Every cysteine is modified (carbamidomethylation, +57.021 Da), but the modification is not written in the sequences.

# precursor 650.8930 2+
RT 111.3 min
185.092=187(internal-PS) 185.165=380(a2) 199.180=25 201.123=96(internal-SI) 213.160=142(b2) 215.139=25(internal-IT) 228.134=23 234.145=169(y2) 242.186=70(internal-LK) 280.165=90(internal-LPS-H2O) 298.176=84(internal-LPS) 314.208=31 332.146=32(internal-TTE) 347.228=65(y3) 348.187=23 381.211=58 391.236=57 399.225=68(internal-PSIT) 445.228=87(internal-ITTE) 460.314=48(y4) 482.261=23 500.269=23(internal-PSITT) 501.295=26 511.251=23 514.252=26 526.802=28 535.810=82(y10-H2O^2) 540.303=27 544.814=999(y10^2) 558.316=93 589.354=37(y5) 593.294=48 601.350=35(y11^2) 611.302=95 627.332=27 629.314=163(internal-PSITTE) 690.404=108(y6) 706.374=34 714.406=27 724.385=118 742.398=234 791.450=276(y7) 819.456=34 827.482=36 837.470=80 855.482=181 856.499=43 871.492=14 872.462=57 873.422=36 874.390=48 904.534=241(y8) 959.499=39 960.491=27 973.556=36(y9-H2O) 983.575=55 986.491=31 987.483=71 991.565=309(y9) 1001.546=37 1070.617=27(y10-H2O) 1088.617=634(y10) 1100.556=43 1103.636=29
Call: VLPSITTEILKS
Confidence in the match: 0.99
Other possibilities: none in contention
Modified residues: none; Theoretical neutral mass: 1299.7650 Da; Matched intensity: 70%; Bonds covered: 10 of 11; Source protein: Prohibitin 1 (PHB1, P35232)

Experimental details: Organism: Homo sapiens. Frag. method: HCD.